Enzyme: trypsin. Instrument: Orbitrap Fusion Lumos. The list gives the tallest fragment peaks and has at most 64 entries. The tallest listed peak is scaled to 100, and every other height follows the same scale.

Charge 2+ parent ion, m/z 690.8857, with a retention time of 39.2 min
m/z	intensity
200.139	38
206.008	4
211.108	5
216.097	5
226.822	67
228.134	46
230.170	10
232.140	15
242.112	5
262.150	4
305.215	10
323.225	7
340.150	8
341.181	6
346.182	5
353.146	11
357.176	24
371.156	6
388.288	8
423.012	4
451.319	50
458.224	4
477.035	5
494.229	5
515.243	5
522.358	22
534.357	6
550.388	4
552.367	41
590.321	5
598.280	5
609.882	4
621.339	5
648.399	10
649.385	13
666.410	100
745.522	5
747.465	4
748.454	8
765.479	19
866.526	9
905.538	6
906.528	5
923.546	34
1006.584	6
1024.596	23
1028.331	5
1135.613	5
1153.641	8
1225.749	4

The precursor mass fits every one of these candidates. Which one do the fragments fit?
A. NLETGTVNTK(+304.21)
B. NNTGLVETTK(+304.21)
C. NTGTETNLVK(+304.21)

Best fit: A
Matches (b and y ions) = 12 for A, 2 for B and 3 for C.

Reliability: 0.99
Matched peaks: 451.319 = y(1), 552.367 = y(2), 666.410 = y(3), 765.479 = y(4), 866.526 = y(5), 923.546 = y(6), 1024.596 = y(7), 1153.641 = y(8), 228.134 = b(2), 357.176 = b(3), 458.224 = b(4), 515.243 = b(5), 534.357 = y(2)-H2O, 648.399 = y(3)-H2O, 649.385 = y(3)-NH3, 747.465 = y(4)-H2O, 748.454 = y(4)-NH3, 905.538 = y(6)-H2O, 906.528 = y(6)-NH3, 1006.584 = y(7)-H2O, 211.108 = b(2)-NH3, 340.150 = b(3)-NH3, 598.280 = b(6)-H2O, 200.139 = a(2), 216.097 = int. NT, 305.215 = tag ion